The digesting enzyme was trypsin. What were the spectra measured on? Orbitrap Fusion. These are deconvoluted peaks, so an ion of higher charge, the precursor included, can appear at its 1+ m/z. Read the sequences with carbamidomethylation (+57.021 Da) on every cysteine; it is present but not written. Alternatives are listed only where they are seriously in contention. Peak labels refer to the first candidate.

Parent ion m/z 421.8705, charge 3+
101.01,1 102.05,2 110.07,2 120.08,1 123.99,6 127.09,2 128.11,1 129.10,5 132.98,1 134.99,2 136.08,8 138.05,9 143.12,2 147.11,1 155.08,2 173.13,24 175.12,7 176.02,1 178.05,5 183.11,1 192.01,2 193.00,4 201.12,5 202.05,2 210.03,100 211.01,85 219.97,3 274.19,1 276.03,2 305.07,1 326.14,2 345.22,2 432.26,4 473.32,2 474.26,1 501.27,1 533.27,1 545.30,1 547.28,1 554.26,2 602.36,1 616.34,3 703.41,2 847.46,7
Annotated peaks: [(102.05, "imm. E"), (110.07, "imm. H"), (136.08, "imm. Y"), (175.12, "y1"), (274.19, "y2"), (326.14, "b3"), (345.22, "y3"), (432.26, "y4"), (547.28, "y5"), (554.26, "b5")]
Candidates, best first:
1) TSHVEYDSAVR: 90%
PTMs: none
Monoisotopic mass: 1262.5891 Da
Error: +0.4 ppm
Observed mass: 1262.590 Da
Peptide ends: one end was not made by the enzyme
Residues the ladder does not order: T1-H3, V4-E5